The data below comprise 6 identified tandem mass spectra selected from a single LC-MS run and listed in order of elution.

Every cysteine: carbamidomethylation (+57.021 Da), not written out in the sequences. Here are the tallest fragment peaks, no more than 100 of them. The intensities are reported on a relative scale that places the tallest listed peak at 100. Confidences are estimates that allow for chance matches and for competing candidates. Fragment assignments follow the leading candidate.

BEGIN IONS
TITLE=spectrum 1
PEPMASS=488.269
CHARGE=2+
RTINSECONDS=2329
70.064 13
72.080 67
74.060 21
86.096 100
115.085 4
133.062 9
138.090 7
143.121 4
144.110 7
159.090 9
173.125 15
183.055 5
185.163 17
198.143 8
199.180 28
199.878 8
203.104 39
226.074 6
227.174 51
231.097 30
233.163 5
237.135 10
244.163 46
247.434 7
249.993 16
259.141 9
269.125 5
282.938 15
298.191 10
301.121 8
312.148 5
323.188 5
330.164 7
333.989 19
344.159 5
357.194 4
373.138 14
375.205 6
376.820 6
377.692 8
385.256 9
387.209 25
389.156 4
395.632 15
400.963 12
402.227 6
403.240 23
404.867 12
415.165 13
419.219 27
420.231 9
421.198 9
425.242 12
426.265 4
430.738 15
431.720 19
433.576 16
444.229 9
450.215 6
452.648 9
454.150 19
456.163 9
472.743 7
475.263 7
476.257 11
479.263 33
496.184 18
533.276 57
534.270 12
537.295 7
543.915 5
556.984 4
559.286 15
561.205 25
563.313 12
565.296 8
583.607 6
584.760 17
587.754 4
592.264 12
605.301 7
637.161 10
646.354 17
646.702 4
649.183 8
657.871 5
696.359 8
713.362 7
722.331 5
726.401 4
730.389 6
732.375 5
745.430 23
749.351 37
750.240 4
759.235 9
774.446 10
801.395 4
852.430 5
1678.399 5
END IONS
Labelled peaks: imm(P) (70.064); imm(V) (72.080); imm(T) (74.060); imm(L/I) (86.096); a2 (203.104); b2 (231.097); y2 (244.163); b3 (330.164); y3-H2O (357.194); y3 (375.205); b4-H2O (425.242); y4 (476.257); p-H2O(2+) (479.263); y5 (533.276); y6 (646.354); y7 (745.430)
Potential peptides:
1. ETVIGTMPK | 0.90

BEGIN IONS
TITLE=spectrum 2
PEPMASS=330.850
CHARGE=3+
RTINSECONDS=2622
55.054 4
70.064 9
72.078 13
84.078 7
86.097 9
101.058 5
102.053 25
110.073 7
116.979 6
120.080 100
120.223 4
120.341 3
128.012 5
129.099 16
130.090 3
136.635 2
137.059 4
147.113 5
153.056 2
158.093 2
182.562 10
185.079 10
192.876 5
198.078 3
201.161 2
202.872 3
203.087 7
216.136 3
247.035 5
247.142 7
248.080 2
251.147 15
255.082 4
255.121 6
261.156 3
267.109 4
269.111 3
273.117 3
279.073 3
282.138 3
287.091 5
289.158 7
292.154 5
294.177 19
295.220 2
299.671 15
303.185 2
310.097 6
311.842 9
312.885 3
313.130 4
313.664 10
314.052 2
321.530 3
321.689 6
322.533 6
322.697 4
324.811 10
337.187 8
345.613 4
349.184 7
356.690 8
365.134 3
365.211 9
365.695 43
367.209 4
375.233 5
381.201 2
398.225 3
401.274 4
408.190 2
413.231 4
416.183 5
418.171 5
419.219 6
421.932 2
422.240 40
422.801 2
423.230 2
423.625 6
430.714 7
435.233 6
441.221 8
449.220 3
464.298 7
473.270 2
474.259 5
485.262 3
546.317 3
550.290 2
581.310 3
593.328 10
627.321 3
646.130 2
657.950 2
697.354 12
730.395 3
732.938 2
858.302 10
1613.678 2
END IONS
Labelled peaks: imm(V) (72.078); imm(L/I) (86.097); imm(E) (102.053); imm(H) (110.073); imm(F) (120.080); y1 (147.113); int. LH (251.147); b2 (261.156); int. HE (267.109); y2 (294.177); b5(2+) (313.664); b6(2+) (349.184); y6-H2O(2+) (356.690); y3 (365.211); y6(2+) (365.695); b3 (398.225); y7-H2O(2+) (413.231); y7(2+) (422.240); y5 (593.328); b6 (697.354); y6 (730.395)
Potential peptides:
1. FLHEVAFK | 0.90

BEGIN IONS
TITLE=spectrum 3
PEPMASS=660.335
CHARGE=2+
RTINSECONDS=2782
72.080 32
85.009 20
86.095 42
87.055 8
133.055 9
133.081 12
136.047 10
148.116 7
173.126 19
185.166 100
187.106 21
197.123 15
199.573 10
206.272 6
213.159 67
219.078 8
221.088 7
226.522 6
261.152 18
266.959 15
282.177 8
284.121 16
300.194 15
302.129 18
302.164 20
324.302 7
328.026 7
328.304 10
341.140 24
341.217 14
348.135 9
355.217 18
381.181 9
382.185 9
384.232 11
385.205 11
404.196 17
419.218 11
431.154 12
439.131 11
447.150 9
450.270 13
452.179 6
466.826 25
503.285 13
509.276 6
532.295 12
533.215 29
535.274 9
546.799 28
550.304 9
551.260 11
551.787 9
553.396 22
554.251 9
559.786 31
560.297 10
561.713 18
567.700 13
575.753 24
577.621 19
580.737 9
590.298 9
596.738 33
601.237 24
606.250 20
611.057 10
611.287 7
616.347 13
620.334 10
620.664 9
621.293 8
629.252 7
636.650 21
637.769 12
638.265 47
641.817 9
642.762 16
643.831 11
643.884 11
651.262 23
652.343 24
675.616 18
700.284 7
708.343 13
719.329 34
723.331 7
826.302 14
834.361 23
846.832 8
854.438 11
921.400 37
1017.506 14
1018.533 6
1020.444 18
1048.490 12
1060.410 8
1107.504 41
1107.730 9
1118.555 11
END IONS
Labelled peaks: imm(V) (72.080); imm(L/I) (86.095); a2 (185.166); b2 (213.159); b3-H2O (282.177); b3 (300.194); y3 (404.196); y10(2+) (554.251); y5 (606.250); y6 (719.329); y7 (834.361); y8 (921.400); y10 (1107.504)
Potential peptides:
1. VISVSDISDCPK | 0.90

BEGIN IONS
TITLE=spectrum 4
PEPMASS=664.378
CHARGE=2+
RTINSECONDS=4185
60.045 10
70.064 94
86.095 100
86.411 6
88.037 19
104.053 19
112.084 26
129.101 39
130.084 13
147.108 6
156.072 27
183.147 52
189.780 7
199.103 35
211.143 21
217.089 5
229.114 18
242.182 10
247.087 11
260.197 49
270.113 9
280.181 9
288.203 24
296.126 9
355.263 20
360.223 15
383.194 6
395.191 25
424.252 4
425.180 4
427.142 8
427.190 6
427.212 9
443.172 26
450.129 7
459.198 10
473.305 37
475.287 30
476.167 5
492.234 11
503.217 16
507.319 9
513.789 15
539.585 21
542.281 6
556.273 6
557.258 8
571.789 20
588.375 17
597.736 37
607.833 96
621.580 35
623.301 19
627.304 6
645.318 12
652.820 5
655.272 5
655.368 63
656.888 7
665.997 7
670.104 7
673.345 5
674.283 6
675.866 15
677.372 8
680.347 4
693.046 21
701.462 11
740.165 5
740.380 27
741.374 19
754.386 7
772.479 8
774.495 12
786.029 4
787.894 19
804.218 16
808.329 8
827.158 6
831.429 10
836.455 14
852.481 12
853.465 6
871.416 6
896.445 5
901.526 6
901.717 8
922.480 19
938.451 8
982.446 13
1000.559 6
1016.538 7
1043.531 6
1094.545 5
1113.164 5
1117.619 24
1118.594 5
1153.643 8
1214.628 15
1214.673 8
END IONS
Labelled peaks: imm(S) (60.045); imm(P) (70.064); imm(L/I) (86.095); y1-H2O (129.101); y1-NH3 (130.084); a2 (183.147); b2 (211.143); y2 (260.197); b4 (427.212); y4 (475.287); y5 (588.375); y11(2+) (607.833); b6 (627.304); p-H2O(2+) (655.368); y6 (701.462); b7 (740.380); y7 (772.479); b8 (853.465); y8 (901.526); b9-H2O (922.480); y10 (1117.619); y11 (1214.673)
Potential peptides:
1. LPTDEALLSQIK | 0.99

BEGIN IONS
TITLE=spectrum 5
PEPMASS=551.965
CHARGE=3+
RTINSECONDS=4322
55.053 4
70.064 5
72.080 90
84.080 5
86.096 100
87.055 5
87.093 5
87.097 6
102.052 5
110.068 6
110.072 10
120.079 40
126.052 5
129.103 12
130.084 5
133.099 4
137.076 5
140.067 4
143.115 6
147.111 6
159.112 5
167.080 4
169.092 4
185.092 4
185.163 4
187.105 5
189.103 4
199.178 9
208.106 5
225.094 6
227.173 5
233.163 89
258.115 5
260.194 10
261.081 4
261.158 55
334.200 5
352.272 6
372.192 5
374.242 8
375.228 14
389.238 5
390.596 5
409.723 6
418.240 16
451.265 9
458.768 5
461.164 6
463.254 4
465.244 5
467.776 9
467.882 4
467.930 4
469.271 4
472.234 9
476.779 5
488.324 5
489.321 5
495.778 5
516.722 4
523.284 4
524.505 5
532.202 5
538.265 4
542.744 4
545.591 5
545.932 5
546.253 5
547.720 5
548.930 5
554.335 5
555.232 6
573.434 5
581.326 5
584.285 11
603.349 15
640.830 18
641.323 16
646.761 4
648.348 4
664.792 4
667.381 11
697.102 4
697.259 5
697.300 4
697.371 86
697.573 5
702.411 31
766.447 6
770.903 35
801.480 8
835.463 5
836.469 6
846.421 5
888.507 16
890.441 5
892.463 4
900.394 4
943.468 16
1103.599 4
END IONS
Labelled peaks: imm(P) (70.064); imm(V) (72.080); imm(K-NH3) (84.080); imm(L/I) (86.096); imm(H) (110.072); imm(F) (120.079); y1-H2O (129.103); y1-NH3 (130.084); y1 (147.111); int. LL-CO (199.178); int. LL (227.173); a2 (233.163); b2 (261.158); b3 (374.242); y3 (389.238); int. LLSH (451.265); y12(3+) (465.244); y8(2+) (472.234); y10(2+) (584.285); y11(2+) (640.830); y12(2+) (697.371); y13(2+) (770.903); y7 (846.421); y8 (943.468)
Potential peptides:
1. LFLLSHPDVQDIEK | 0.99

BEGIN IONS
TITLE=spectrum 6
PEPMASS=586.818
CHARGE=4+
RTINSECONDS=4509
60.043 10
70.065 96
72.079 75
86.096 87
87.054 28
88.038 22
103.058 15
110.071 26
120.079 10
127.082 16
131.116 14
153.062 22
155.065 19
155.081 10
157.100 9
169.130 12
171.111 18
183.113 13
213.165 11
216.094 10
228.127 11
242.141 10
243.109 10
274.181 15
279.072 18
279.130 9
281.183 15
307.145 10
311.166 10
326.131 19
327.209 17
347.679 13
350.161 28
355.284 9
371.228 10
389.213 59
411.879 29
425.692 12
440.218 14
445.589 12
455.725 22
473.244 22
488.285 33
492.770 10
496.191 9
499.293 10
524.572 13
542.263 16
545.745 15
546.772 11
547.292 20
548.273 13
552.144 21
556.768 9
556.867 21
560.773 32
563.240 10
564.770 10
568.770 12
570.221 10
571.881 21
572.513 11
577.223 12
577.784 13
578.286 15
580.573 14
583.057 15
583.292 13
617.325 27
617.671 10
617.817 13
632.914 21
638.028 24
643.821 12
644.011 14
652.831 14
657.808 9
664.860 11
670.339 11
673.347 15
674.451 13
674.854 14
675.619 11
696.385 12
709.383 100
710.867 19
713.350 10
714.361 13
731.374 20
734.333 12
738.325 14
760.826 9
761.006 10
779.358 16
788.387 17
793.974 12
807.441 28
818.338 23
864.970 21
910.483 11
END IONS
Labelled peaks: imm(P) (70.065); imm(V) (72.079); imm(L/I) (86.096); imm(N) (87.054); imm(D) (88.038); imm(H) (110.071); imm(F) (120.079); b2 (171.111); y3 (389.213); b11(3+) (411.879); y4 (488.285); b10(2+) (560.773); y5 (617.325); b12-H2O(2+) (664.860); b13(2+) (709.383); y6-H2O (713.350); y6 (731.374); b15(2+) (807.441)
Potential peptides:
1. IGTLFHQDAHLLAPVNEVDVR | 0.90

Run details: Derived from Morus alba. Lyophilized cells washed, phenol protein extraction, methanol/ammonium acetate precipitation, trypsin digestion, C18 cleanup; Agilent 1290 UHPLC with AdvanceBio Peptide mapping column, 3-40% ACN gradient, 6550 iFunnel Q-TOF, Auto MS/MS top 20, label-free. Protease used: trypsin. Recorded with CID fragmentation (instrument: 6550 iFunnel Q-TOF LC/MS).